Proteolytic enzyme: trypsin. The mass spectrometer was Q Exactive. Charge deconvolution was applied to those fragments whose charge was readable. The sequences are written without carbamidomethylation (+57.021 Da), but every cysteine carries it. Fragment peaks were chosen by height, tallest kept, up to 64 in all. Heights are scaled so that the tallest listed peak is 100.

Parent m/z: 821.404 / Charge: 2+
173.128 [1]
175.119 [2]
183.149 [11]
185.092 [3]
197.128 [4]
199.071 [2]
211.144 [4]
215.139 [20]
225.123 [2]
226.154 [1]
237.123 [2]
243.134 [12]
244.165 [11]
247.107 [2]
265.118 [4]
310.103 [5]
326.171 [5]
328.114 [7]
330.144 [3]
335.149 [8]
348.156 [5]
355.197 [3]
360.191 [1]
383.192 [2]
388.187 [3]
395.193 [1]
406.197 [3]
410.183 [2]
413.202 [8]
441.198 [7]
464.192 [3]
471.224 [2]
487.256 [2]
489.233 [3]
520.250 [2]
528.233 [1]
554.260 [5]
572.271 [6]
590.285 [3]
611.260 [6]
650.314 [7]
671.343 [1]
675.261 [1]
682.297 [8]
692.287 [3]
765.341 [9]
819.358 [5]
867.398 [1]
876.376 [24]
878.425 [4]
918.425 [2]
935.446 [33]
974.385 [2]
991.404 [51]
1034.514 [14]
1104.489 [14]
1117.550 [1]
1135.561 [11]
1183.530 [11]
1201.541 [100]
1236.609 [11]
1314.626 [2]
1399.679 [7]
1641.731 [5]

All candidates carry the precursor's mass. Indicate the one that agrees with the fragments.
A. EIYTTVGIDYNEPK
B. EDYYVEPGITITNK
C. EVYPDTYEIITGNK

Choice A (EIYTTVGIDYNEPK). Looking at matched b and y ions, we get 12 for A, 0 for B and 1 for C.

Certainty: 99%
Matched peaks:
ion	m/z
y8	935.446
a2	215.139
y9	1034.514
b2	243.134
y10	1135.561
y2	244.165
y11	1236.609
y6	765.341
y12	1399.679
y5	650.314
y7	878.425
y3-H2O	355.197
b5-H2O	590.285
b3-H2O	388.187
b4-H2O	489.233
b3	406.197
y4	487.256
b2-H2O	225.123
y8-NH3	918.425
y2-H2O	226.154
y10-H2O	1117.550